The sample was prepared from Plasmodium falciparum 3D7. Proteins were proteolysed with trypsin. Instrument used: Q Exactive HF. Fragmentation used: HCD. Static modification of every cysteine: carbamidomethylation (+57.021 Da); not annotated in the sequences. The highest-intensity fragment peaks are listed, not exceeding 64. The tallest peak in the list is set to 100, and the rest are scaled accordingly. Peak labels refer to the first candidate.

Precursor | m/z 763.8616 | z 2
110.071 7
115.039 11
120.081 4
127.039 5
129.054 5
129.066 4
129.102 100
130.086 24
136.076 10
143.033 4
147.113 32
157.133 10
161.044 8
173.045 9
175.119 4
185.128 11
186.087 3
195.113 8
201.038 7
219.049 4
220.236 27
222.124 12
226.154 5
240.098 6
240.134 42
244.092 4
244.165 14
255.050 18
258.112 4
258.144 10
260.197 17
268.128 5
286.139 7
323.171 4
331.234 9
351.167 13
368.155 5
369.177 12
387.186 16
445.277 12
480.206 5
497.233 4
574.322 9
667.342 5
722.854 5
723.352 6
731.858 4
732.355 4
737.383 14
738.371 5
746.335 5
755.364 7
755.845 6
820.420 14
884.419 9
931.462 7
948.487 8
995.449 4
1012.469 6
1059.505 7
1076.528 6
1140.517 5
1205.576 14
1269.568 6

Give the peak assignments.
- y1-H2O+, 129.102
- b2-H2O+, 240.134
- y1+, 147.113
- y1-NH3+, 130.086
- y2+, 260.197
- b3+, 387.186
- y7-CH4SO+, 820.420
- y10-CH4SO+, 1205.576
- y6+, 737.383
- b3-H2O+, 369.177
- y4+, 445.277
- Y immonium, 136.076
- b2+, 258.144
- y5+, 574.322
- y3+, 331.234
- y7+, 884.419
- y8+, 1012.469
- y10+, 1269.568
- y8-NH3+, 995.449
- parent-CH4SO++ isotope, 732.355
- b4-H2O+, 497.233
- parent-CH4SO++, 731.858

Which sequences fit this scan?
EKEQQM(ox)YENALK (99%)

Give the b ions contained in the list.
b2 and b3.

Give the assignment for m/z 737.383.
It is y6+ at m/z 737.383: the last 6 residues (YENALK), charge 1+.

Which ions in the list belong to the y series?
y1, y2, y3, y4, y5, y6, y7, y8 and y10.

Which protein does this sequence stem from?
DNA damage-inducible protein 1, putative (PF3D7_1409300, Q8IM03), residues 194 to 205.